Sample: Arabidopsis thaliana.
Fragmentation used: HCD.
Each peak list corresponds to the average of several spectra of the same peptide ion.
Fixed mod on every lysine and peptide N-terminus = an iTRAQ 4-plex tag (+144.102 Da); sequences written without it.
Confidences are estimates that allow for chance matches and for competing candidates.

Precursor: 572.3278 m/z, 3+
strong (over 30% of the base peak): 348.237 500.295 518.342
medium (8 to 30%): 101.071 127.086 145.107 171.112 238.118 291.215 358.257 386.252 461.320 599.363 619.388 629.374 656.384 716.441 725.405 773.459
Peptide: LGANVGSAQGPTGLGK
Estimated probability: 0.99
PTMs: only the fixed ones
Theoretical neutral mass: 1713.9617 Da
Explained intensity: 92%
Backbone bonds with an ion: 11 of 15
Taxon: Arabidopsis thaliana
Peak assignments: {"101.071": "Imm-Q", "145.107": "whole tag", "171.112": "internal GL", "291.215": "y1", "348.237": "y2", "358.257": "a3", "386.252": "b3", "461.320": "y3", "500.295": "b4", "518.342": "y4", "599.363": "b5", "619.388": "y5", "656.384": "b6", "716.441": "y6", "725.405": "b7-H2O", "773.459": "y7"}